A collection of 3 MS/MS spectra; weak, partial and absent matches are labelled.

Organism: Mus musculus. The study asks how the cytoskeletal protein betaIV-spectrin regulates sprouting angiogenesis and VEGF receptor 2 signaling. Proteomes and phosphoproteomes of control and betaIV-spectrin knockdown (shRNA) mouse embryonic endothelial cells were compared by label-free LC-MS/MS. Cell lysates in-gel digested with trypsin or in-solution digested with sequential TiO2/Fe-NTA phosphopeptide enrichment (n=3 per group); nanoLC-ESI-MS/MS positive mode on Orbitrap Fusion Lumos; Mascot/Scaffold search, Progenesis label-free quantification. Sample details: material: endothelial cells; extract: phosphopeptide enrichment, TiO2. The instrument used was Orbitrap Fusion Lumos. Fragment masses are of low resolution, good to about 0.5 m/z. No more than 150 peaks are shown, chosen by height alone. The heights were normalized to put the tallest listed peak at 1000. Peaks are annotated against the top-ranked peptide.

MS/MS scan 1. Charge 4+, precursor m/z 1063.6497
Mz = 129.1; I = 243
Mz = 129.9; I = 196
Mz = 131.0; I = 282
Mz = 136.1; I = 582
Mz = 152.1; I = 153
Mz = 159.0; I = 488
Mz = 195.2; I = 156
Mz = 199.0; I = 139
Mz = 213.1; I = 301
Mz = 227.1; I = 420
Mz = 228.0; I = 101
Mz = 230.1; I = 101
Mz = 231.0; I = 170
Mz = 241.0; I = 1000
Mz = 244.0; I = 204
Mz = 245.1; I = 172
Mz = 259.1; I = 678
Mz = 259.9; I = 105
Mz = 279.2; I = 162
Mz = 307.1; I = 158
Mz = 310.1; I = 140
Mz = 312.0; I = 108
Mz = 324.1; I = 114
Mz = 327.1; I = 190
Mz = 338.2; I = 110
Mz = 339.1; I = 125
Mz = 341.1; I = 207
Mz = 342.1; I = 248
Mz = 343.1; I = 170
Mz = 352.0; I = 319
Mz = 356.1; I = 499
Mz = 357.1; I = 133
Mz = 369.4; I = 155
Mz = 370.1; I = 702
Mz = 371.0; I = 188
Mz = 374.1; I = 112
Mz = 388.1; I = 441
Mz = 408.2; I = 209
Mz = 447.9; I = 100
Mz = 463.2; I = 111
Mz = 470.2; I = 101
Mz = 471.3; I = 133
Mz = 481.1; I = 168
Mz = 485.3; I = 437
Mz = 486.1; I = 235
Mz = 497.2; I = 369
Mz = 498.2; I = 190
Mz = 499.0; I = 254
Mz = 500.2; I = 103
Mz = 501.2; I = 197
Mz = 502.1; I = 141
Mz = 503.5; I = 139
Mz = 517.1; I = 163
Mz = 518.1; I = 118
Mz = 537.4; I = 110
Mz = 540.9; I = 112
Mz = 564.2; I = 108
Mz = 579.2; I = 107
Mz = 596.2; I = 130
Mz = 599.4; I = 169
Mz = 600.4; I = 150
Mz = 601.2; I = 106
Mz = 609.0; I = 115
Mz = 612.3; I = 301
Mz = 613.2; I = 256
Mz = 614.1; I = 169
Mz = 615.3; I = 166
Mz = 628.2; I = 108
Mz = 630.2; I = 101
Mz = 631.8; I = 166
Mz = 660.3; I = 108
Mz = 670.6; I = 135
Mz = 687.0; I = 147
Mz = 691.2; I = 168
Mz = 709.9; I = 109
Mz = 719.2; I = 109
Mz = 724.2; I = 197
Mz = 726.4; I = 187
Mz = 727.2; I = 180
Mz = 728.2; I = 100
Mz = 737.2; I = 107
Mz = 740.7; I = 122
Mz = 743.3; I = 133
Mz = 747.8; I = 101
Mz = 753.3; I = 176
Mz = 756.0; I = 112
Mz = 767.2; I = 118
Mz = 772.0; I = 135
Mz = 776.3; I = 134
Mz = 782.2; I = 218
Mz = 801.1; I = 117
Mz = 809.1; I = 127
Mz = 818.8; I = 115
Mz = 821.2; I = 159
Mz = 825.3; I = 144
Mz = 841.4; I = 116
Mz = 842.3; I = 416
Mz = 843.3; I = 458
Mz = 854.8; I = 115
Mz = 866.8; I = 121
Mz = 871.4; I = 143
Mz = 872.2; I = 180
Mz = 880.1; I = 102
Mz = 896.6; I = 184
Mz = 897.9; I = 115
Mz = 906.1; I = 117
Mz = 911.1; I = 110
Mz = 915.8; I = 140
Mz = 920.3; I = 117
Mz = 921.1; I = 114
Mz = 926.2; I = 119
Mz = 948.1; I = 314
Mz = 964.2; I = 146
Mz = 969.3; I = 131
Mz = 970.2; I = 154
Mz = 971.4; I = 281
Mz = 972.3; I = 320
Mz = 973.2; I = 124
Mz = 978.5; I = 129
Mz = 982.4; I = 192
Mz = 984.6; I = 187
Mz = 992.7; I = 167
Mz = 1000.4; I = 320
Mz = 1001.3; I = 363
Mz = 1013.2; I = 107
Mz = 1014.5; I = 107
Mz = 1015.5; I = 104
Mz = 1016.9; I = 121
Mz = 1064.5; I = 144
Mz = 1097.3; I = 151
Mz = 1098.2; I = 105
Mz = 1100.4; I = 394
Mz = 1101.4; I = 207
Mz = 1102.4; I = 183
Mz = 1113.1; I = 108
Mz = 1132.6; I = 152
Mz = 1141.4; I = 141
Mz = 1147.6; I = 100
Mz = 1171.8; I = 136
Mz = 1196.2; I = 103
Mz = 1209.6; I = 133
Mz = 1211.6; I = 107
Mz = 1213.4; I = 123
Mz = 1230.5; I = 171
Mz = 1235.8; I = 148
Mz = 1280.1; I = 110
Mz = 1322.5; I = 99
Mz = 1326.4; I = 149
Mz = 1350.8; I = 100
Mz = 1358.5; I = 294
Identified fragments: -
Rank 1: no confident match

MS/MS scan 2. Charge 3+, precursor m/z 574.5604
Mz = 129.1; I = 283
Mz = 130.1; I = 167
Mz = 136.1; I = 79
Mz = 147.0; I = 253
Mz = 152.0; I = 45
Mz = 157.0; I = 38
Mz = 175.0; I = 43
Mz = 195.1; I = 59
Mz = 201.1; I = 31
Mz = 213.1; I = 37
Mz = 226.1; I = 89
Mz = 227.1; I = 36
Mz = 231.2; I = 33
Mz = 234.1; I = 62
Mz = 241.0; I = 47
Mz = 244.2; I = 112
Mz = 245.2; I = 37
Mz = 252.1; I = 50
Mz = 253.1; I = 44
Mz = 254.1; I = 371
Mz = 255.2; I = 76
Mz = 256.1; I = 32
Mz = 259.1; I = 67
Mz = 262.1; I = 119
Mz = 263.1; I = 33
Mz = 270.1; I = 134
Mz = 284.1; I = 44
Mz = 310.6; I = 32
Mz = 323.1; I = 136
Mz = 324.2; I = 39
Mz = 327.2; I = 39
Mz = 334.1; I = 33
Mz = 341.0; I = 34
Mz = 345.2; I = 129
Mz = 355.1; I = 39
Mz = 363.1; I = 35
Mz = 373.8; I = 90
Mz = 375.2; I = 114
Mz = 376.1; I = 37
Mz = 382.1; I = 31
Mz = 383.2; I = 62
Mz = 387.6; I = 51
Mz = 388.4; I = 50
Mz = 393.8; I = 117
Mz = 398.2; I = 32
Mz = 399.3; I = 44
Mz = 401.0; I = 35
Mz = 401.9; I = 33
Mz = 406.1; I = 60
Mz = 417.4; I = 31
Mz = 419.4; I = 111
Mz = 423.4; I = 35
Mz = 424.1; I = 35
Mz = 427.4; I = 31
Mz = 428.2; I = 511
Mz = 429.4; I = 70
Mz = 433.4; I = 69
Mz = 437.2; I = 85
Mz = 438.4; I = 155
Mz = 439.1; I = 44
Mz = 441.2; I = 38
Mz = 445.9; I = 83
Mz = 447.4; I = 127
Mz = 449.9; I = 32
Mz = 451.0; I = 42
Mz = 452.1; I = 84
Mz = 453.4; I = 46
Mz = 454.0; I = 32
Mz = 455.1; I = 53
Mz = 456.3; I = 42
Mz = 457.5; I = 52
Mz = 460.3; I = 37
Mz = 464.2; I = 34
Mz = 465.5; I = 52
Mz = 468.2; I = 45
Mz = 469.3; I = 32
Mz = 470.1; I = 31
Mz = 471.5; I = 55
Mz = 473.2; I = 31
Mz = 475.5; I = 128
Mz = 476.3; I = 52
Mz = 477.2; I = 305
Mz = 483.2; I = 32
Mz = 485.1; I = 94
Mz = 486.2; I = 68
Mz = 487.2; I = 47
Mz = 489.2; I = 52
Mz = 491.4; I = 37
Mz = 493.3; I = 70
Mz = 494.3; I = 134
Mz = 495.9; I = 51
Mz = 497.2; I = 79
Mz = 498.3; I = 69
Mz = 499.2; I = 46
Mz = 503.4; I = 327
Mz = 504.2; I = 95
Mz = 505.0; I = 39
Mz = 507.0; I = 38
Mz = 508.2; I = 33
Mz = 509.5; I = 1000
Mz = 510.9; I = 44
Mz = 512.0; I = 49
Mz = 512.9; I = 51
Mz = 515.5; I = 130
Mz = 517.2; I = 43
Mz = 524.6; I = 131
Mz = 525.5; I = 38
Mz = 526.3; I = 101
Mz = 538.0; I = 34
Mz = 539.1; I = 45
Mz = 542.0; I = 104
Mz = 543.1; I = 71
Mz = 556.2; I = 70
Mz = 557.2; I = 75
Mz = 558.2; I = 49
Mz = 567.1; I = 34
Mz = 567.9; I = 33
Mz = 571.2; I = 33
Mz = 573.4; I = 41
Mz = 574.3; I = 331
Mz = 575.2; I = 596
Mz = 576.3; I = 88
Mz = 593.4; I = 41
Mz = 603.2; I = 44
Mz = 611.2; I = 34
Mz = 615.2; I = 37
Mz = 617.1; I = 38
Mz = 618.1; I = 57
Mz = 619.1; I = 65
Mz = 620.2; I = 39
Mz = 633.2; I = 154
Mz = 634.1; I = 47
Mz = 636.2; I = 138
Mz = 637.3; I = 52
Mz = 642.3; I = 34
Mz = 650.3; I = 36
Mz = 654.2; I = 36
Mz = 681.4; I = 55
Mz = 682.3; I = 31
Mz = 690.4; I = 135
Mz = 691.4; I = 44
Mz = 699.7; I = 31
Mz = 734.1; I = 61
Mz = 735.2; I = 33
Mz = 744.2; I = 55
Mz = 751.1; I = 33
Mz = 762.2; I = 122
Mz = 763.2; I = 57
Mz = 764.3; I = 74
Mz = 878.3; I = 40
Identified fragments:
ion	m/z
y1 +K	147.0
y2 +D	262.1
y3 +L	375.2
y4 +E	504.2
y5 +E	633.2
y6 +E	762.2
y7^2 +K	445.9
y8^2 +D	503.4
b2 +RP	254.1
y8-18^2	494.3
b3-98	323.1
b4-98	452.1
a2	226.1
a1 or y1-18	129.1
precursor-98^3	542.0
y3 isotope	376.1
y5 isotope	634.1
y6 isotope	763.2
Rank 1: RPS[Phospho]ES[Phospho]DKEEELDK 0.99
PTMs: phosphorylation on S3 and phosphorylation on S5
Precursor error: -0.0 ppm
Intensity explained: 21%
Cleavages seen: 9 of 12
Protein: A-kinase anchor protein 12 (Akap12, Q9WTQ5)
Protein positions: 611-623

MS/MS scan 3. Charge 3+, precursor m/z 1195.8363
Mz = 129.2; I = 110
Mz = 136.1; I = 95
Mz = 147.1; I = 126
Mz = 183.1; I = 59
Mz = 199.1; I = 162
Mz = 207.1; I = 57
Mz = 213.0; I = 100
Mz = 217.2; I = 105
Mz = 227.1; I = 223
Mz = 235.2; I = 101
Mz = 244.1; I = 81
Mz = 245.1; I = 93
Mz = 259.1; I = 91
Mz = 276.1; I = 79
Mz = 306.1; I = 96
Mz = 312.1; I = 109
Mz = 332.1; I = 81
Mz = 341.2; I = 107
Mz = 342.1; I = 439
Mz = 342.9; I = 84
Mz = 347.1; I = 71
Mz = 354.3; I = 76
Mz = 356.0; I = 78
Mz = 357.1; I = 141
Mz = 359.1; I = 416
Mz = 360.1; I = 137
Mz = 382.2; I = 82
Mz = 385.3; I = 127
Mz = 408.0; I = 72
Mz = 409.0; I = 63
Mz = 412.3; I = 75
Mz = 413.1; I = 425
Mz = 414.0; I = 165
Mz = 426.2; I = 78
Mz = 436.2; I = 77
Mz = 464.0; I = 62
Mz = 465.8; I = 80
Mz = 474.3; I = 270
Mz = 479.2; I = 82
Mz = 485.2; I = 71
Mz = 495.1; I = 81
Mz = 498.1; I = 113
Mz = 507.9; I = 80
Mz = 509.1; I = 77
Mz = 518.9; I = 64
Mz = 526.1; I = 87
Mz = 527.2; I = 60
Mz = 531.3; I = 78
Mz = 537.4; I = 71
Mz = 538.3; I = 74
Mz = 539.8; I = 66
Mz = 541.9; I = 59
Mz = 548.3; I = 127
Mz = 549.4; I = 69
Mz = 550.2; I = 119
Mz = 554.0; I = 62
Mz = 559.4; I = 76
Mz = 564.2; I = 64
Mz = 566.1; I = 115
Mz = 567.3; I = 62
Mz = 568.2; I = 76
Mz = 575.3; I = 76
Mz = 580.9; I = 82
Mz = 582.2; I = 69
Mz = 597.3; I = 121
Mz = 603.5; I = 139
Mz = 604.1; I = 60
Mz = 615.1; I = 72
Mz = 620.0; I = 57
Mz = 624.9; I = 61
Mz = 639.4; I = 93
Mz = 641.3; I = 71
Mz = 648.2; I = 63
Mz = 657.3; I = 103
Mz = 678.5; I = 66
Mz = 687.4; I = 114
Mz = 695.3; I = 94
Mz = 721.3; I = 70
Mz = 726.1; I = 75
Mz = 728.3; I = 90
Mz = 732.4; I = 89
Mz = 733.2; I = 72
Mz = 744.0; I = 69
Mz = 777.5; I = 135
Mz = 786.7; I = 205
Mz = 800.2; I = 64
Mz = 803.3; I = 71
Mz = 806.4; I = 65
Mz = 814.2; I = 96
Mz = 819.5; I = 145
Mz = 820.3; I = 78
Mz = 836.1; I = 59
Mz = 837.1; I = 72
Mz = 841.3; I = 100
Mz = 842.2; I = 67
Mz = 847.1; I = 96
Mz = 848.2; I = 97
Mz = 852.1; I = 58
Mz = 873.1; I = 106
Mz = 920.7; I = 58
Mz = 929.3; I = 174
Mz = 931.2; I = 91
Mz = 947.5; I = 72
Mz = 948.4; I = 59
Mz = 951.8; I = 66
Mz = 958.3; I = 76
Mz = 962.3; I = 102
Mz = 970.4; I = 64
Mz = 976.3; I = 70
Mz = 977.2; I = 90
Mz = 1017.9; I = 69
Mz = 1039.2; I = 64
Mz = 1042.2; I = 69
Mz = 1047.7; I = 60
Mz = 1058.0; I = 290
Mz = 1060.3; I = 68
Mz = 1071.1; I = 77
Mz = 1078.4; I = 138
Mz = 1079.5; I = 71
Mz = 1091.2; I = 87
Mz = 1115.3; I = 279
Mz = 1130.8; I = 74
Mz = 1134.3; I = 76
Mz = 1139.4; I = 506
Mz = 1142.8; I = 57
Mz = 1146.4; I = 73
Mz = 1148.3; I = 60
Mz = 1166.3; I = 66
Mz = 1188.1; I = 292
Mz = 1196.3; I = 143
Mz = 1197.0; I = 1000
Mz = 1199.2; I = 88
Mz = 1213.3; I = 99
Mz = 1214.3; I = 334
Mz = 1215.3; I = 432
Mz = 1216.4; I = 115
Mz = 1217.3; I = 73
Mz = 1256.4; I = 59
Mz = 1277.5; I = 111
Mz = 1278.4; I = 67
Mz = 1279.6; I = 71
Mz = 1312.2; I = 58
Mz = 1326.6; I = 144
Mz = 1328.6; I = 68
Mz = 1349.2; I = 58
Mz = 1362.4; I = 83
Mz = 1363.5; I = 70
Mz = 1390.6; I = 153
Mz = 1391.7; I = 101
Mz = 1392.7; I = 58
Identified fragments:
ion	m/z
y3 +PDK	359.1
y4 +D	474.3
y8	976.3
y10 +GD	1148.3
b2 +ML	245.1
b3 +P	342.1
b4 +H	479.2
b5 +A	550.2
b8 +PGV	803.3
b10 +QM[Oxidation]	1078.4
b12 +QA	1277.5
b12^2	639.4
b13 +I	1390.6
y2-18	244.1
y14-98^2	786.7
b2-18	227.1
y3 isotope	360.1
b10 isotope	1079.5
b12 isotope	1278.4
b13 isotope	1391.7
Rank 1: MLPHAPGVQM[Oxidation]QAIPEDAIPEES[Phospho]GDEDEEDPDK 0.65; or M[Oxidation]LPHAPGVQMQAIPEDAIPEES[Phospho]GDEDEEDPDK 0.30
Protein: Histone deacetylase 1 (Hdac1, O09106)
Protein positions: 372-403